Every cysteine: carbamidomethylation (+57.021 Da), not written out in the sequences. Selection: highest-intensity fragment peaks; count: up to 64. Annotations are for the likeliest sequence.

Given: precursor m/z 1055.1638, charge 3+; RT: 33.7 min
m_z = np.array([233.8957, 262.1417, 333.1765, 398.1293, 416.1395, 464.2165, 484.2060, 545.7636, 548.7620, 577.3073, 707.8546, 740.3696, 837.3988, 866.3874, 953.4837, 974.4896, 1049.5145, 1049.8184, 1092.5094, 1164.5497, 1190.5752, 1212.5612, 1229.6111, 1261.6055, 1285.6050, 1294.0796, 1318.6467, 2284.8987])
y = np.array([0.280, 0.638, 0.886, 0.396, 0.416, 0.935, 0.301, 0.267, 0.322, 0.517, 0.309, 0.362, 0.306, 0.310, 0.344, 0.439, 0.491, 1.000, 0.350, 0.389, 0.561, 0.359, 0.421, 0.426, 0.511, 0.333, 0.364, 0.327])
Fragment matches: y2 +DK at 262.1417; y3 +A at 333.1765; y4 +M at 464.2165; y5 +I at 577.3073; y6 +Y at 740.3696; y8 +NV at 953.4837; y9++ +H at 545.7636; y14++ at 866.3874; y17++ +K[+226.0776]LE at 1164.5497; y19++ +GH at 1261.6055; b4 at 416.1395; b9 at 1190.5752; b19++ at 1212.5612; b20++ +Y at 1294.0796; b4-H2O at 398.1293; b11-H2O++ at 707.8546; b20-NH3++ at 1285.6050
Top hit: EDGNILGHK[+226.0776]LEYNYNSHNVYIMADK
How sure: highly likely, 90%
Modifications: biotinylation on K9
Theoretical neutral mass: 3162.4539 Da
Error: +4.9 ppm
Matched intensity: 63%
Measured neutral mass: 3162.470 Da
Residues the ladder does not order: E1-N4, G7-H8, L10-E11, Y12-S16, N18-V19, D24-K25

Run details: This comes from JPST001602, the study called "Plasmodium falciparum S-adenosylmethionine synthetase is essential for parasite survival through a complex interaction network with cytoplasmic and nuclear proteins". Experimental condition: organism: Plasmodium falciparum; strain: NF54; extract: streptavidin pull-down of biotinylated proteins; method: nanoLC-MS/MS Orbitrap Exploris 480 DDA positive mode. The digest was prepared with trypsin. Fragmentation technique: HCD.